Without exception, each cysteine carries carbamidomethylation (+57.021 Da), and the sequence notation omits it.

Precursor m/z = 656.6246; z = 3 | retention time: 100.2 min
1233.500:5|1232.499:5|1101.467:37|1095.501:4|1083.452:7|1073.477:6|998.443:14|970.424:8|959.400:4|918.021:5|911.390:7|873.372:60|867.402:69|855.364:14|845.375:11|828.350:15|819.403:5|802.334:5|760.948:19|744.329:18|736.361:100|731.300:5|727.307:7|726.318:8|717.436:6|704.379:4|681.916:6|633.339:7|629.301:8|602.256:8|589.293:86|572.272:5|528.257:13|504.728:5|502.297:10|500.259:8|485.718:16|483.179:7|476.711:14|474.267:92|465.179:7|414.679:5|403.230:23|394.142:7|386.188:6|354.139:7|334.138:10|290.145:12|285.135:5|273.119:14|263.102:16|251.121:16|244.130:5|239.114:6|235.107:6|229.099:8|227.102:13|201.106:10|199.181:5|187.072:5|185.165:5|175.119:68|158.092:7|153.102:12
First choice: AATFHTDEPMMFDAIDR (confidence 99%)
Elemental formula: C85H126N22O28S2
Mass error: -1.7 ppm
Backbone bonds with an ion: 13 of 16
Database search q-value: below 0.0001
Protein: FeS assembly protein SufD (SPO2017, Q5LRV6)
Location: 66-82
Protein's organism: Ruegeria pomeroyi
Order taken from the database: A1-T3, F4-H5
Assigned peaks:
m/z 736.361: y6
m/z 474.267: y4
m/z 589.293: y5
m/z 867.402: y7
m/z 175.119: y1
m/z 873.372: b8
m/z 1101.467: b10
m/z 403.230: y3
m/z 744.329: b7
m/z 263.102: FD internal
m/z 485.718: b9 2+
m/z 476.711: b9-H2O 2+
m/z 998.443: y8
m/z 855.364: b8-H2O
m/z 273.119: y2-NH3
m/z 227.102: EP internal
m/z 528.257: b5
m/z 290.145: y2
m/z 845.375: a8
m/z 334.138: FDA internal
m/z 201.106: PM-CO internal
m/z 229.099: PM internal
m/z 970.424: b9
m/z 500.259: a5
m/z 726.318: b7-H2O
m/z 629.301: b6
m/z 158.092: y1-NH3
m/z 354.139: HTD internal
m/z 465.179: MFDA internal
m/z 1083.452: b10-H2O
m/z 483.179: HTDE internal
m/z 394.142: MFD internal
m/z 235.107: FD-CO internal
m/z 1073.477: a10
m/z 239.114: HT internal
m/z 1233.500: b11 isotope
m/z 1232.499: b11
m/z 187.072: DA internal
m/z 572.272: y5-NH3
m/z 244.130: b3
m/z 285.135: FH internal
m/z 1095.501: y9

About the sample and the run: Species in the dataset: Alteromonas macleodii and Ruegeria pomeroyi DSS-3. Sample details: strain: DSS-3; material: cells; medium: acetate. Proteins were cut into peptides with trypsin. Instrument = Orbitrap Fusion.